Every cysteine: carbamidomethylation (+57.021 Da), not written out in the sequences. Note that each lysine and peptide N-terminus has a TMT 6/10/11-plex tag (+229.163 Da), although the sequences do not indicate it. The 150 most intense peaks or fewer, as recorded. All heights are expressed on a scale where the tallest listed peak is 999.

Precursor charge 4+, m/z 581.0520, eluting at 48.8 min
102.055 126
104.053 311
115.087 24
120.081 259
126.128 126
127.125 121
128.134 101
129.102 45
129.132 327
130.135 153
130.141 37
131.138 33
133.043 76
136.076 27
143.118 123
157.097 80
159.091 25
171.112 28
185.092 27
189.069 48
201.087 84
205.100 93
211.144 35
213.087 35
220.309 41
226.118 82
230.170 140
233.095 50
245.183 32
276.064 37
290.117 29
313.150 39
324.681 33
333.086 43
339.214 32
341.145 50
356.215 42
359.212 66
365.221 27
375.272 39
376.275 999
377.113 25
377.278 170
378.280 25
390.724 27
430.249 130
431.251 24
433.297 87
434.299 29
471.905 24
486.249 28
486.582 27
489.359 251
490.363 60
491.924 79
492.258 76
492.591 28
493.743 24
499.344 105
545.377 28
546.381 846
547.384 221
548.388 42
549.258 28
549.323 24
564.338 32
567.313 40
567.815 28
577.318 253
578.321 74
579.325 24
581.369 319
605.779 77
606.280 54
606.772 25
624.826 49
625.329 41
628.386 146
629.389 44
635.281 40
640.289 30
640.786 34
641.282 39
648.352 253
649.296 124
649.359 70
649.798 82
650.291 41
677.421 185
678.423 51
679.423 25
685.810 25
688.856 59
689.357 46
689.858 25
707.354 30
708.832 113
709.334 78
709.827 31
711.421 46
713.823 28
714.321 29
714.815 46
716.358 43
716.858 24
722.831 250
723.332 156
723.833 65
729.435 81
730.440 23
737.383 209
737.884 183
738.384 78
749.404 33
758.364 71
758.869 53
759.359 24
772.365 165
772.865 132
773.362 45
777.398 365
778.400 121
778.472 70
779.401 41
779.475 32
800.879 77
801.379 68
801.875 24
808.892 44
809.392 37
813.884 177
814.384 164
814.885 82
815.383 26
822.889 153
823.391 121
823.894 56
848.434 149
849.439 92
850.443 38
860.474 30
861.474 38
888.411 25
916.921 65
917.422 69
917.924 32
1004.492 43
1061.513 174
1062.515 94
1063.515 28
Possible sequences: {"EAFAEAPQDSFVTMGIK, carrying a sodium ion in place of a proton (+21.982 Da) at an undetermined site": "strong"}
Species: Oceanidesulfovibrio marinus | Measured neutral mass: 2320.179 Da
What each peak is: y1+ at 376.275, y2+ at 489.359, y2++ at 245.183, y3+ at 546.381, y4+ at 677.421, y4++ at 339.214, y5+ at 778.472, y9++ at 624.826, y10++ at 688.856, y11++ at 737.383, b1+ at 359.212, b2+ at 430.249, b3+ at 577.318, b4+ at 648.352, b5+ at 777.398, b6+ at 848.434, a3+ at 549.323, a5+ at 749.404, internal GI-CO at 143.118, internal GI at 171.112, internal MG at 189.069, internal AE at 201.087, internal TM-CO at 205.100, internal PQ at 226.118, internal TM at 233.095, internal TMG at 290.117, imm. E at 102.055, imm. M at 104.053, imm. F at 120.081, tag ion at 230.170, tag reporter at 126.128, tag reporter at 127.125, tag reporter at 128.134, tag reporter at 129.132, tag reporter at 130.135, tag reporter at 130.141, tag reporter at 131.138, y1+ 13C at 377.278, y1+ 13C2 at 378.280, b2+ 13C at 431.251, y2+ 13C at 490.363, y3+ 13C at 547.384, y3+ 13C2 at 548.388, b3+ 13C at 578.321, b3+ 13C2 at 579.325, y9++ 13C at 625.329, b4+ 13C at 649.359, y4+ 13C at 678.423, y4+ 13C2 at 679.423, y10++ 13C at 689.357, y10++ 13C2 at 689.858, y11++ 13C at 737.884, y11++ 13C2 at 738.384, b5+ 13C at 778.400, b5+ 13C2 at 779.401, y5+ 13C at 779.475, b6+ 13C at 849.439, b6+ 13C2 at 850.443

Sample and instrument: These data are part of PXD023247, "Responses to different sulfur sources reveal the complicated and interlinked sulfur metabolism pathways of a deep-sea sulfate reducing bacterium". Sample species: Oceanidesulfovibrio marinus. Sample details: run type: fraction series; strain: CS1; material: cells. The digestion used trypsin. Peptides were fragmented with HCD and the spectra were recorded on Q Exactive Plus.